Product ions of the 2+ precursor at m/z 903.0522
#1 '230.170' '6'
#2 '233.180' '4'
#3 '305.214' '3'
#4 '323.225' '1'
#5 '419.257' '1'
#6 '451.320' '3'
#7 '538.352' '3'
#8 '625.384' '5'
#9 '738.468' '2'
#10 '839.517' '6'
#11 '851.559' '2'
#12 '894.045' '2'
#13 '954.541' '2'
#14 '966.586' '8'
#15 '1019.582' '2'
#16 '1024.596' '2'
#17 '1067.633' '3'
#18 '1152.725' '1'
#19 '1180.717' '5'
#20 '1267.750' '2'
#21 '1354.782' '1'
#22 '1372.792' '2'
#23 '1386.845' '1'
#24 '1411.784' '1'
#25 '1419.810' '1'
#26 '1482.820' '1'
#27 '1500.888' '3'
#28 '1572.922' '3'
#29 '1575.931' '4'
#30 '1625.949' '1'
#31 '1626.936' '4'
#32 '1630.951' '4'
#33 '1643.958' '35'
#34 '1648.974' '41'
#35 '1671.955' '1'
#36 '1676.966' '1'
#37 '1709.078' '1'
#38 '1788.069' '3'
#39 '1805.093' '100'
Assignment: [TMTpro]-NK[TMTpro]DTISSK[TMTpro] [very high]
Modified residues: a TMTpro tag on the N-terminus, a TMTpro tag on K2 and a TMTpro tag on K8; Elemental formula: C60[13C]21H140N14[15N]6O24; Calculated monoisotopic mass: 1804.0876 Da; Mass error: +1.2 ppm; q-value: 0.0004; Organism: Python bivittatus; Observed mass: 1804.090 Da; Order not fixed by the main ion series: none
Assignments:
intact tag: 305.214
b1+: 419.257
y1+: 451.320
y2+: 538.352
y3+: 625.384
y4+: 738.468
y5+: 839.517
b2+: 851.559
precursor-H2O++: 894.045
y6+: 954.541
b3+: 966.586
b4+: 1067.633
a5+: 1152.725
b5+: 1180.717
b6+: 1267.750
b7+: 1354.782
y7+: 1386.845
precursor+: 1805.093

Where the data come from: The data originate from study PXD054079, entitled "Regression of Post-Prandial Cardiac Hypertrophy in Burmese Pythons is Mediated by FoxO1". This one is from Python bivittatus. The sample: material: heart ventricle tissue; mixed: pooled feeding timepoints (TMT multiplex). Protein cleavage by trypsin. The data come from Q Exactive HF-X. Fragment peaks have been charge-reduced to 1+ wherever their charge could be determined.